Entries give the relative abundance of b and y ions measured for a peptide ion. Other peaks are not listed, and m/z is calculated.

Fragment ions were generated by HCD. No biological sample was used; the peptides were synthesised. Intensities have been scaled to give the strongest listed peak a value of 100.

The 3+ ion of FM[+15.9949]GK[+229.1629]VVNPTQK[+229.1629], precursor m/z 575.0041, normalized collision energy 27
295.111 6 b2
303.195 3 y3 2+
351.721 81 y4 2+
355.199 16 b4 2+
376.276 28 y1
404.733 31 b5 2+
408.742 27 y5 2+
454.267 50 b6 2+
504.334 39 y2
511.289 66 b7 2+
559.815 4 b8 2+
605.382 16 y3
610.339 14 b9 2+
674.368 7 b10 2+
702.435 100 y4
709.390 5 b4
714.951 25 y9 2+
808.459 7 b5
816.478 66 y5
907.527 13 b6
915.546 11 y6
1021.570 18 b7

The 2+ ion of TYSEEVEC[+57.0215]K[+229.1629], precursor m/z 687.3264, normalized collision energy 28
265.118 41 b2
352.150 12 b3
376.276 31 y1
481.193 10 b4
536.306 56 y2
610.235 13 b5
665.349 100 y3
764.417 40 y4
893.460 17 y5
1022.503 11 y6
1109.535 11 y7

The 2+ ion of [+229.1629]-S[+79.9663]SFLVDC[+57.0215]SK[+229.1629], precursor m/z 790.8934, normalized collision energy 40
376.276 57 y1
397.169 24 b1
463.308 34 y2
623.338 100 y3
631.269 12 b3
738.365 63 y4
744.353 11 b4
837.434 39 y5
843.422 6 b5
950.518 21 y6
1097.586 10 y7
1184.618 10 y8

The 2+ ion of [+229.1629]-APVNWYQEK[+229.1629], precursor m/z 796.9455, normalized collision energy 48
301.207 100 b1
376.276 33 y1
398.260 21 b2
497.328 11 b3
505.318 14 y2
611.371 17 b4
633.377 7 y3
796.440 5 y4
797.451 6 b5
982.520 1 y5

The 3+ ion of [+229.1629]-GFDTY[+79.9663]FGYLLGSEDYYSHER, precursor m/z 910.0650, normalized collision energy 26
175.119 11 y1
304.162 9 y2
427.693 8 y6 2+
528.253 24 y4
549.728 26 y8 2+
593.244 10 y9 2+
621.755 50 y10 2+
650.335 7 b4
678.297 40 y11 2+
691.316 17 y5
734.839 24 y12 2+
816.370 9 y13 2+
854.379 20 y6
893.364 17 b5
969.406 24 y7
1040.433 15 b6
1097.454 82 b7
1098.449 56 y8
1185.481 24 y9
1242.502 100 y10
1260.518 70 b8
1355.586 34 y11
1373.602 35 b9
1468.670 13 y12
1486.686 22 b10

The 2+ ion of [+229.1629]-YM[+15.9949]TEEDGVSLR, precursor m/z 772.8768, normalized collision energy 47
175.119 89 y1
288.203 17 y2
375.235 9 y3
393.234 37 b1
474.303 3 y4
531.325 100 y5
540.269 3 b2
641.317 1 b3
646.352 9 y6
770.359 1 b4
775.394 5 y7
904.437 16 y8
1005.485 2 y9

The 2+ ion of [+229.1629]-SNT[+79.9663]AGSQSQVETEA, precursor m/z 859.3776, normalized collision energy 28
219.098 29 y2
320.145 74 y3
449.188 42 y4
683.296 38 b4
955.408 74 b7
1042.440 26 b8
1170.499 73 b9
1269.567 100 b10
1398.610 53 b11

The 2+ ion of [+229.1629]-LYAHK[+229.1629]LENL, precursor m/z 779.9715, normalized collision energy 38
343.254 88 b1
506.318 60 b2
536.339 68 b5 2+
577.355 58 b3
592.881 35 b6 2+
657.403 73 b7 2+
714.414 100 b4
845.529 39 y5
982.588 32 y6
1053.625 22 y7
1216.689 34 y8

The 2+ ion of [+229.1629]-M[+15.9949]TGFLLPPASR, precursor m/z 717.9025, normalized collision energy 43
175.119 72 y1
262.151 11 y2
333.188 3 y3
377.206 8 b1
430.241 21 y4
527.294 100 y5
535.275 5 b3
640.378 17 y6
682.343 18 b4
753.462 9 y7
795.427 12 b5
900.530 6 y8
908.511 4 b6
957.552 64 y9
1058.599 19 y10

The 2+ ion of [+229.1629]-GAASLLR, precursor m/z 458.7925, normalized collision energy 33
175.119 100 y1
287.192 5 b1
288.203 4 y2
358.229 7 b2
401.287 3 y3
429.266 10 b3
488.319 6 y4
516.298 54 b4
559.356 6 y5
629.382 88 b5
630.393 27 y6
742.466 29 b6

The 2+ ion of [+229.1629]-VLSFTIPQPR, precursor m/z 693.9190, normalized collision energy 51
175.119 45 y1
272.172 45 y2
329.239 100 b1
400.230 3 y3
442.323 59 b2
497.283 34 y4
529.355 87 b3
610.367 7 y5
676.423 35 b4
711.415 3 y6
777.471 20 b5
858.483 1 y7
945.515 3 y8
1058.599 3 y9

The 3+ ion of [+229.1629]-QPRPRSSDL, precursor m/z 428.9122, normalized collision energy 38
132.102 39 y1
247.129 10 y2
306.195 25 b3 2+
358.229 100 b1
455.282 8 b2
464.254 14 y8 2+
519.804 13 b7 2+
577.317 5 b8 2+
674.347 38 y6

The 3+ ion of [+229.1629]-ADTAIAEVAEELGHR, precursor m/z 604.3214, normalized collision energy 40
175.119 23 y1
301.207 4 b1
312.178 4 y2
369.199 14 y3
406.206 2 y7 2+
416.234 15 b2
482.283 18 y4
517.282 25 b3
588.319 100 b4
611.326 16 y5
612.323 8 y11 2+
701.403 46 b5
740.369 18 y6
772.440 26 b6
811.406 34 y7
901.483 23 b7
910.474 11 y8
1000.551 1 b8
1039.517 5 y9
1110.554 4 y10

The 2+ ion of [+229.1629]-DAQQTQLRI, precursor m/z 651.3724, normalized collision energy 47
132.102 2 y1
288.203 23 y2
345.197 85 b1
401.287 8 y3
416.234 72 b2
529.346 6 y4
544.293 100 b3
585.825 2 b8 2+
630.393 6 y5
672.351 52 b4
758.452 7 y6
773.399 25 b5
886.510 4 y7
901.458 12 b6
957.548 27 y8